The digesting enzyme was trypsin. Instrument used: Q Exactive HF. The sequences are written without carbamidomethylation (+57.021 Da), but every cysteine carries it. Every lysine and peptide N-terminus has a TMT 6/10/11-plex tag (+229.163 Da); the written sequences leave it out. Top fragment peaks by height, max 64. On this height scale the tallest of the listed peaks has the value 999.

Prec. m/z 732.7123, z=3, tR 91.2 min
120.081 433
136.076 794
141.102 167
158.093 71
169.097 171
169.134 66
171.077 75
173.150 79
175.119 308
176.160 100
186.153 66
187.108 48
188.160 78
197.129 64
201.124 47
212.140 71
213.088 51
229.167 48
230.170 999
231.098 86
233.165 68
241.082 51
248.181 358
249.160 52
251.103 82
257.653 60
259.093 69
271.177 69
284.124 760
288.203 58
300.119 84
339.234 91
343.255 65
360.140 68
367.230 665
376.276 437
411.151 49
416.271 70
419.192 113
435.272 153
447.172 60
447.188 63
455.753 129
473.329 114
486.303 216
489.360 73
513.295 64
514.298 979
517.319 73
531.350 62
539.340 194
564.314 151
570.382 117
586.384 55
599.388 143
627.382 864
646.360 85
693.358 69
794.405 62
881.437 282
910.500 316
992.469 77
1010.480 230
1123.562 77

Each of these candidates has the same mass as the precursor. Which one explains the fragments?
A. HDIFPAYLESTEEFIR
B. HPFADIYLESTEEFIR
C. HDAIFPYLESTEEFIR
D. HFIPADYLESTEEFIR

Option D, HFIPADYLESTEEFIR. Ion matches (b and y): 12 for A, 12 for B, 12 for C and 15 for D.

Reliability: almost certain
Ions assigned: whole tag 230.170, b2 514.298, b3 627.382, immonium Y 136.076, internal-PAD 284.124, b1 367.230, immonium F 120.081, b6 910.500, y1 175.119, y7 881.437, y8 1010.480, a2 486.303, internal-PA 169.097, internal-PA-CO 141.102, y3 435.272, y4 564.314, a3 599.388, b6 2+ 455.753, a1 339.234, internal-TE 231.098, y9 1123.562, y8-H2O 992.469, y1-NH3 158.093, y2-NH3 271.177, internal-EE 259.093, y5 693.358, internal-TEE 360.140, internal-PADY 447.188, y6 794.405, b2 2+ 257.653, internal-ESTE 447.172, y2 288.203, internal-TE-H2O 213.088, internal-EE-H2O 241.082